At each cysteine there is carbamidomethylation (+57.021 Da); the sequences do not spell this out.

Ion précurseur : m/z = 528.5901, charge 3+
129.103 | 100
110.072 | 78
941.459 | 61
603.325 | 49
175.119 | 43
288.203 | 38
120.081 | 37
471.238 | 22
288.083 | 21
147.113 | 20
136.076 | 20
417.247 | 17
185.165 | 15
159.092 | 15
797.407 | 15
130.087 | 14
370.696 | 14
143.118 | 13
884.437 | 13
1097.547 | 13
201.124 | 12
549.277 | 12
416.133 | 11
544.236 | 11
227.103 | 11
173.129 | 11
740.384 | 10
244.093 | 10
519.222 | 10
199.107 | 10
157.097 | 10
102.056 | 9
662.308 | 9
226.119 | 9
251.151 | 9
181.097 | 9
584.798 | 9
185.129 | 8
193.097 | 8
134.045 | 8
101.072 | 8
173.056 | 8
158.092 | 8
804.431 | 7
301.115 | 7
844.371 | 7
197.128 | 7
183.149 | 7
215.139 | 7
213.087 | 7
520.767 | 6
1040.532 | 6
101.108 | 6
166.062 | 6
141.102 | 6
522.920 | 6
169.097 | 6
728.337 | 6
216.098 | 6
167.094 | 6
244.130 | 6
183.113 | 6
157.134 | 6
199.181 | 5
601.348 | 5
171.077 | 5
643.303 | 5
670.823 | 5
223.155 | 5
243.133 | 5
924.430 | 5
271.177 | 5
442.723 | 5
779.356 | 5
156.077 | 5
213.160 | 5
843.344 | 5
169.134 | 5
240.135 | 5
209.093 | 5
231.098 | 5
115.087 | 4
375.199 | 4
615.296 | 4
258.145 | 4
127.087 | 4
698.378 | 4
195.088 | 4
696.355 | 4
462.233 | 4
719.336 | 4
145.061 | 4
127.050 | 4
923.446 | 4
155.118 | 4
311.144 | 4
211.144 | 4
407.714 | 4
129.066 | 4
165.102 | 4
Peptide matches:
* KDGDAGVGSGHWELR - very strong
Elemental formula: C67H102N22O23; Mass error: -0.2 ppm; Cleavages seen: 13 of 14; Protein: Diacylglycerol O-acyltransferase 1 (DGAT1, O75907); Location: 53-67; Organism: Homo sapiens
Annotated peaks: 175.119 is y1, 288.203 is y2, 417.247 is y3, 603.325 is y4, 740.384 is y5, 370.696 is y5++, 797.407 is y6, 884.437 is y7, 442.723 is y7++, 941.459 is y8, 471.238 is y8++, 1040.532 is y9, 520.767 is y9++, 1097.547 is y10, 549.277 is y10++, 584.798 is y11++, 670.823 is y13++, 728.337 is y14++, 244.130 is b2, 544.236 is b6, 643.303 is b7, 158.092 is y1-NH3, 271.177 is y2-NH3, 923.446 is y8-H2O, 924.430 is y8-NH3, 462.233 is y8-H2O++, 662.308 is y13-NH3++, 719.336 is y14-H2O++, 226.119 is b2-H2O, 227.103 is b2-NH3, 101.108 is a1, 522.920 is precursor-NH3+++, 101.072 is int AG-CO, 127.050 is int GS-H2O, 129.066 is int AG, 129.103 is int GV-CO, 145.061 is int GS, 157.097 is int GV, 167.094 is int GH-CO, 173.056 is int DG, 195.088 is int GH, 215.139 is int EL-CO, 243.133 is int EL, 244.093 is int GDA, 288.083 is int DGD, 301.115 is int GDAG, 102.056 is E immonium, 110.072 is H immonium, 159.092 is W immonium

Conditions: Taxon: Homo sapiens. Fragmentation was done with HCD.